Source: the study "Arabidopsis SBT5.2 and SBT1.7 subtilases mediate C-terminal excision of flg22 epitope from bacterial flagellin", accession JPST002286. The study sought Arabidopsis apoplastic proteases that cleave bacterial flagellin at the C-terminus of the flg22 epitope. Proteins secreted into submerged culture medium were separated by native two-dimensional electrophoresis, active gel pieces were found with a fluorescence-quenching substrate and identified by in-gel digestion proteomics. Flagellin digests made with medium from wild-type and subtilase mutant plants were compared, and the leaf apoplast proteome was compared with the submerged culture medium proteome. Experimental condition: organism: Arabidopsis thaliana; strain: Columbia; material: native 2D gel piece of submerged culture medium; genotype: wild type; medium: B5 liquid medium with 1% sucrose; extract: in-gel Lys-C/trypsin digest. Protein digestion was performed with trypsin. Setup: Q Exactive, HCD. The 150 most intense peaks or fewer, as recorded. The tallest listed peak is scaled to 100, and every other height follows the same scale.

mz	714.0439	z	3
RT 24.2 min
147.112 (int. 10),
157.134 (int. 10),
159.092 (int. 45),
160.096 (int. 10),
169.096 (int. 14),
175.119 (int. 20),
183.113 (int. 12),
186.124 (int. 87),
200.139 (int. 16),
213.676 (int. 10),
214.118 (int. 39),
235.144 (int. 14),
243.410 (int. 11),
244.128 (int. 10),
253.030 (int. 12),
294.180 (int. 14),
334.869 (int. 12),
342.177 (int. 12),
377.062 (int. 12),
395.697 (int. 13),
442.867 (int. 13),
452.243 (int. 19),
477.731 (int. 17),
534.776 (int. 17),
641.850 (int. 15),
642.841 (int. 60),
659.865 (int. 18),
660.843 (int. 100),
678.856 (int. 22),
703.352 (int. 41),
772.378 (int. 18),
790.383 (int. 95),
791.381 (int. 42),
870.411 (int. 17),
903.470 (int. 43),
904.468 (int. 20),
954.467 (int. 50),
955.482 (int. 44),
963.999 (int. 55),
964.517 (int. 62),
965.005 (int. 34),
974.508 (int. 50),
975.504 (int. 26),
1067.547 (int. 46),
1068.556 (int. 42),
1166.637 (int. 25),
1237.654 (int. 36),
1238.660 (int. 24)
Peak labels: 147.112 y1 +K; 452.243 y4 +TFG; 703.352 y7 +GGH; 790.383 y8 +S; 395.697 y8++; 903.470 y9 +L; 974.508 y10 +A; 963.999 y19++; 214.118 b2 +NV; 954.467 b9; 477.731 b9++; 1067.547 b10 +L; 1166.637 b11 +V; 1237.654 b12 +A; 772.378 y8-H2O; 642.841 y13-NH3++; 186.124 a2; 791.381 y8 isotope; 904.468 y9 isotope; 975.504 y10 isotope; 1068.556 b10 isotope; 1238.660 b12 isotope
Putative peptide: NVGLDRPSDLVALSGGHTFGK
Certainty: 0.90
Competing matches: nothing close
Formula: C93H150N28O30; Theoretical neutral mass: 2139.1073 Da; Intensity explained: 60%; Measured neutral mass: 2139.110 Da